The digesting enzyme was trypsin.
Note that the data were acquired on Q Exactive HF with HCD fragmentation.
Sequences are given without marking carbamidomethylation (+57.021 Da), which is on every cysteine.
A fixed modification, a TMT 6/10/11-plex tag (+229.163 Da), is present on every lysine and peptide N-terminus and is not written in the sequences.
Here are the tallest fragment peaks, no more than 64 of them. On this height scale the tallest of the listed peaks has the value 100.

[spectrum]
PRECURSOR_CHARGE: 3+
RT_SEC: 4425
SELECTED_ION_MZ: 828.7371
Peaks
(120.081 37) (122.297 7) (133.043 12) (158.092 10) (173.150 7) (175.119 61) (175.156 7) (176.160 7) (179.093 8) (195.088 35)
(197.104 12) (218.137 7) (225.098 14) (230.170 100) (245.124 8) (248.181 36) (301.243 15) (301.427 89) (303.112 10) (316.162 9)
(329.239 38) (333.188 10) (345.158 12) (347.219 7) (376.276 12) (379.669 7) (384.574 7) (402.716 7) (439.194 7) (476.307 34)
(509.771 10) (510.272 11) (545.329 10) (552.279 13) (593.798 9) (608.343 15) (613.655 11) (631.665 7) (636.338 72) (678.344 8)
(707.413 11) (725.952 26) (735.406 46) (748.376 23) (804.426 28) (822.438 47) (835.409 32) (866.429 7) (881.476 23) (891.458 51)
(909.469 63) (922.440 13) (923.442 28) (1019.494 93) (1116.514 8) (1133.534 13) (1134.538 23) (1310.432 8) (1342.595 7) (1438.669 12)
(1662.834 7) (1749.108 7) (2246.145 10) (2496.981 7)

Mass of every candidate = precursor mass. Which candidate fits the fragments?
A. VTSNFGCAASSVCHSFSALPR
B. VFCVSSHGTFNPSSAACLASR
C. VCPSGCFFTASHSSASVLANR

Answer: B
Matching the b and y ions to the spectrum gives 2 for A, 15 for B and 2 for C.

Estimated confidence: high
Fragment annotation: F immonium = 120.081; C(cam) immonium = 133.043; y1-NH3 = 158.092; y1 = 175.119; int(HG) = 195.088; int(SH-CO) = 197.104; int(SH) = 225.098; intact tag = 230.170; y2-NH3 = 245.124; a1 = 301.243; int(AAC) = 303.112; y3-NH3 = 316.162; b1 = 329.239; y3 = 333.188; int(ACL) = 345.158; b2 = 476.307; b8^2 = 552.279; b9-H2O^2 = 593.798; a3 = 608.343; b3 = 636.338; a4 = 707.413; b4 = 735.406; y7 = 748.376; b5-H2O = 804.426; b5 = 822.438; y8 = 835.409; a6 = 881.476; b6-H2O = 891.458; b6 = 909.469; y9 = 922.440; y10 = 1019.494; y11-NH3 = 1116.514; y11 = 1133.534; y14 = 1438.669